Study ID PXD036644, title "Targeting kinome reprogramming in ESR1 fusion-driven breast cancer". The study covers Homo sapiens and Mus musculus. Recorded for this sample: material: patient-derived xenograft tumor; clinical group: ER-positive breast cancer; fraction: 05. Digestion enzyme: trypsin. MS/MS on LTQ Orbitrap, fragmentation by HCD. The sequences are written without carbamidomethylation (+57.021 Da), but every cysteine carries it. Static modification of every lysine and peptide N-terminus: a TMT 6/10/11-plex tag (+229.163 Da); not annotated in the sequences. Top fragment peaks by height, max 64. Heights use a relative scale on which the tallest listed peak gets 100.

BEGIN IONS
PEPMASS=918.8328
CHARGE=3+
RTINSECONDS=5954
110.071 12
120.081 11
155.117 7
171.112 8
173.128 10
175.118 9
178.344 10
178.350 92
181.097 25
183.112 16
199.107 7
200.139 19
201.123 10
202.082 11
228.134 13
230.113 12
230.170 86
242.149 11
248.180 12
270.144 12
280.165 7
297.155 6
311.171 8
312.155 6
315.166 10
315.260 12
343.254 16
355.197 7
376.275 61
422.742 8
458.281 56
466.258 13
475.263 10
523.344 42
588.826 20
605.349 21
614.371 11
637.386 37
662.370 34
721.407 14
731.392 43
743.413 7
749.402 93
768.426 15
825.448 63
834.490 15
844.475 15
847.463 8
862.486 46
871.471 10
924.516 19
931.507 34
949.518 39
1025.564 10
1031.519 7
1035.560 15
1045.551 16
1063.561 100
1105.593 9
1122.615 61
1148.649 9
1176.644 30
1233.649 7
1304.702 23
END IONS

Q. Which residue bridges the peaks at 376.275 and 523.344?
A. A difference of 147.069 is observed; it matches phenylalanine (F), residue mass 147.068.

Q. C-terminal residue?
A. It is lysine (K).

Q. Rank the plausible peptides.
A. LDFGSLSNLQVTQPTVGMNFK [near certain]

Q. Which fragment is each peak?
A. imm F = 120.081; int PT-CO = 171.112; int SL-CO = 173.128; int PT-H2O = 181.097; int SL-H2O = 183.112; int PT = 199.107; int NL-CO = 200.139; int SL = 201.123; int SN = 202.082; int NL = 228.134; int TQ = 230.113; cleaved tag = 230.170; int LQ = 242.149; int LSN-H2O = 297.155; int LSN = 315.166; a1 = 315.260; b1 = 343.254; int PTVG = 355.197; y1 = 376.275; b2 = 458.281; y2 = 523.344; b3 = 605.349; y3 = 637.386; b4 = 662.370; a5 = 721.407; b5-H2O = 731.392; b5 = 749.402; y4 = 768.426; y5 = 825.448; a6 = 834.490; b6-H2O = 844.475; b6 = 862.486; y6 = 924.516; b7-H2O = 931.507; b7 = 949.518; y7 = 1025.564; a8 = 1035.560; b8-H2O = 1045.551; b8 = 1063.561; y8-NH3 = 1105.593; y8 = 1122.615; a9 = 1148.649; b9 = 1176.644; y9-NH3 = 1233.649; b10 = 1304.702

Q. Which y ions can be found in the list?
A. y1, y2, y3, y4, y5, y6, y7 and y8.